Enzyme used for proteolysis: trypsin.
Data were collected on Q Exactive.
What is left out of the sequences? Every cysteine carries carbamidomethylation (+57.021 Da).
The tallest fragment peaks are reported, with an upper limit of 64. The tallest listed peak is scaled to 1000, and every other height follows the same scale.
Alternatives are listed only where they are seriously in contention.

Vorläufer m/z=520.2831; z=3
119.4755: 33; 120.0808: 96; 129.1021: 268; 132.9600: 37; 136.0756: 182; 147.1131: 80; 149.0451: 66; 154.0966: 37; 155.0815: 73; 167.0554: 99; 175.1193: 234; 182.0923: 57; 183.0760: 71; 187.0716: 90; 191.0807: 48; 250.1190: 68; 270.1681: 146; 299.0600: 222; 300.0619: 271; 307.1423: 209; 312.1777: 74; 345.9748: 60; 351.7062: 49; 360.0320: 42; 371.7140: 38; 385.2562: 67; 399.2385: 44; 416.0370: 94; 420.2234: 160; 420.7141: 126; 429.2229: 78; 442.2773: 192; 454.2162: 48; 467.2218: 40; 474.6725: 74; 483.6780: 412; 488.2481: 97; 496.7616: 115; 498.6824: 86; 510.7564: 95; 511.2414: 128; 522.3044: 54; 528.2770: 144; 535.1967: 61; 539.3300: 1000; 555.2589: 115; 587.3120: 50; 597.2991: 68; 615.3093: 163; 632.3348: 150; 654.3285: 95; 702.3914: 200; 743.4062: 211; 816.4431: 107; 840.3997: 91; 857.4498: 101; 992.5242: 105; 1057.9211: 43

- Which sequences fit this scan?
    RLEESKNYPGPIR [0.99]

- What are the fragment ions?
  y1: 175.1193
y3: 385.2562
y4: 442.2773
y5: 539.3300
y5 2+: 270.1681
y6: 702.3914
y6 2+: 351.7062
y7: 816.4431
b3: 399.2385
b4: 528.2770
b5: 615.3093
b6: 743.4062
b7: 857.4498
b7 2+: 429.2229
b8 2+: 510.7564
y5-NH3: 522.3044
b5-H2O: 597.2991
b7-H2O 2+: 420.2234
b7-NH3 2+: 420.7141
a5: 587.3120
int. PG: 155.0815
immonium Y: 136.0756

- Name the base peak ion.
  m/z 539.3300 is assigned as y5, that is, the last 5 residues (PGPIR), charge 1+.

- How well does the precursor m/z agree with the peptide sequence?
  Against the calculated m/z of 520.2827, the error is +0.7 ppm.